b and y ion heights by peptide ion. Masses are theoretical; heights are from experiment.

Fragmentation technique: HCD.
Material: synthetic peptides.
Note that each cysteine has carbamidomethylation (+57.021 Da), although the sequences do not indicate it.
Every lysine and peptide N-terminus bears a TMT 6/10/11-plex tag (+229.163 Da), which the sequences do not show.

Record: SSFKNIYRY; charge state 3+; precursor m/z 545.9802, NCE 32
182.081;70 = y_1
317.202;80 = b_1
338.182;50 = y_2
404.234;90 = b_2
454.784;320 = b_4²⁺
501.246;80 = y_3
511.805;999 = b_5²⁺
543.319;50 = y_6²⁺
551.303;50 = b_3
568.347;939 = b_6²⁺
614.330;40 = y_4
616.853;80 = y_7²⁺
649.879;539 = b_7²⁺
660.369;310 = y_8²⁺
728.373;60 = y_5

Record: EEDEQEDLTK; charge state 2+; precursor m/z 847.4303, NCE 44
359.213;529 = b_1
376.276;509 = y_1
477.323;230 = y_2
488.255;320 = b_2
590.407;250 = y_3
603.282;999 = b_3
705.434;80 = y_4
732.325;300 = b_4
834.477;40 = y_5
860.383;180 = b_5
989.426;120 = b_6
1104.453;280 = b_7

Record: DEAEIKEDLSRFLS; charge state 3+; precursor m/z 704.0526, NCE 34
219.134;40 = y_2
345.197;190 = b_1
474.240;120 = b_2
545.277;90 = b_3
572.834;150 = b_6²⁺
609.336;40 = y_5
637.356;160 = b_7²⁺
662.377;70 = y_9²⁺
674.319;240 = b_4
694.869;999 = b_8²⁺
718.919;160 = y_10²⁺
722.420;390 = y_6
751.411;120 = b_9²⁺
787.404;70 = b_5
794.927;120 = b_10²⁺
818.959;130 = y_12²⁺
837.446;70 = y_7
883.480;130 = y_13²⁺

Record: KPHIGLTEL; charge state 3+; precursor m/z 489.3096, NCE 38
132.102;160 = y_1
294.218;60 = b_1²⁺
342.744;40 = b_2²⁺
411.274;999 = b_3²⁺
467.816;230 = b_4²⁺
496.326;729 = b_5²⁺
552.868;230 = b_6²⁺
587.428;90 = b_1
603.392;80 = b_7²⁺
667.913;50 = b_8²⁺
821.540;20 = b_3

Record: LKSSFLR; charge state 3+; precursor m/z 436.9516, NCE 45
175.119;999 = y_1
288.203;80 = y_2
343.254;180 = b_1
350.760;110 = b_2²⁺
394.276;200 = b_3²⁺
435.271;60 = y_3
437.792;290 = b_4²⁺
483.800;30 = y_6²⁺
511.326;20 = b_5²⁺
522.303;80 = y_4
609.336;130 = y_5
787.544;10 = b_3
966.593;20 = y_6

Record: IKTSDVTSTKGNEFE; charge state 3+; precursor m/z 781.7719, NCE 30
148.060;30 = y_1
295.129;90 = y_2
343.254;40 = b_1
350.760;50 = b_2²⁺
401.284;40 = b_3²⁺
444.800;50 = b_4²⁺
502.313;999 = b_5²⁺
551.847;210 = b_6²⁺
570.790;20 = y_8²⁺
602.371;250 = b_7²⁺
621.314;10 = y_9²⁺
645.887;90 = b_8²⁺
696.411;40 = b_9²⁺
875.040;70 = b_10²⁺
903.551;20 = b_11²⁺
952.494;30 = y_6
960.572;30 = b_12²⁺
1001.031;40 = y_14²⁺
1003.619;30 = b_5
1025.093;50 = b_13²⁺
1053.541;30 = y_7
1102.687;10 = b_6
1140.573;50 = y_8
1203.735;10 = b_7
1241.621;40 = y_9
1340.690;70 = y_10

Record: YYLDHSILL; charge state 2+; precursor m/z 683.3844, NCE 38
245.186;60 = y_2
393.234;60 = b_1
461.237;984 = b_5²⁺
504.753;999 = b_6²⁺
556.297;104 = b_2
561.295;45 = b_7²⁺
617.837;45 = b_8²⁺
669.381;89 = b_3
784.408;939 = b_4
921.467;45 = b_5
1008.499;30 = b_6

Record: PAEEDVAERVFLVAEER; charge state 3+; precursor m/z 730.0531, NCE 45
175.119;999 = y_1
304.162;759 = y_2
327.223;20 = b_1
398.260;180 = b_2
433.204;40 = y_3
504.241;150 = y_4
527.303;240 = b_3
559.819;60 = y_9²⁺
603.310;190 = y_5
613.814;110 = b_9²⁺
656.345;170 = b_4
659.859;30 = y_11²⁺
663.349;70 = b_10²⁺
709.394;210 = y_12²⁺
716.394;190 = y_6
736.883;160 = b_11²⁺
766.907;40 = y_13²⁺
771.372;939 = b_5
793.425;579 = b_12²⁺
831.428;30 = y_14²⁺
842.959;40 = b_13²⁺
863.462;300 = y_7
870.441;230 = b_6
931.468;20 = y_16²⁺
941.478;140 = b_7
942.999;20 = b_15²⁺
962.531;210 = y_8
1007.520;40 = b_16²⁺
1070.520;80 = b_8
1247.674;20 = y_10
1472.758;20 = b_11